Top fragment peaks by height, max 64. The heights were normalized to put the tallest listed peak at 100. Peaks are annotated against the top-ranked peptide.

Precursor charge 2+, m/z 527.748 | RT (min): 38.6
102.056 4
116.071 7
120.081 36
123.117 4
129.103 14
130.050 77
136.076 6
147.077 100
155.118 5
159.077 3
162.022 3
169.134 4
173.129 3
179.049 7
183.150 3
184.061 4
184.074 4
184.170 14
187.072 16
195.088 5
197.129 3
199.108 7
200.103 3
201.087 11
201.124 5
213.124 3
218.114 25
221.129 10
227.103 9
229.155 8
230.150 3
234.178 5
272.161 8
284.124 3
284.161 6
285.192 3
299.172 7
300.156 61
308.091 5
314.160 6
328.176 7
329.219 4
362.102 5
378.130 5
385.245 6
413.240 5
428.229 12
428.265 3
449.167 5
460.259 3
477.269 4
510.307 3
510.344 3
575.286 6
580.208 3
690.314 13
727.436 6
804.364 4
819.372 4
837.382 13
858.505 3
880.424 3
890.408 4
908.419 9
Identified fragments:
120.081 imm F
130.050 y1-NH3
147.077 y1
173.129 int TV-CO
200.103 y2-H2O
201.087 y2-NH3
201.124 int TV
213.124 b2-NH3
218.114 y2
230.150 b2
329.219 b3
362.102 int MDD
378.130 int DDF
449.167 int DDFA
460.259 b4
575.286 b5
690.314 b6
819.372 b7-H2O
837.382 b7
880.424 a8
890.408 b8-H2O
908.419 b8
Peptide: KTVMDDFAQ - very high
Intensity explained: 53%
Bond coverage: 7 of 8
Protein: Albumin (Alb, P07724)
Position in protein: 569-577
Organism: Mus musculus
Measured neutral mass: 1053.481 Da
Residues whose order the peaks leave open: K1-T2

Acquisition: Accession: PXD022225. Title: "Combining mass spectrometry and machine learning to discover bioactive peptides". Organism: Mus musculus. There was no protease digestion in this experiment. Precursors were fragmented using HCD.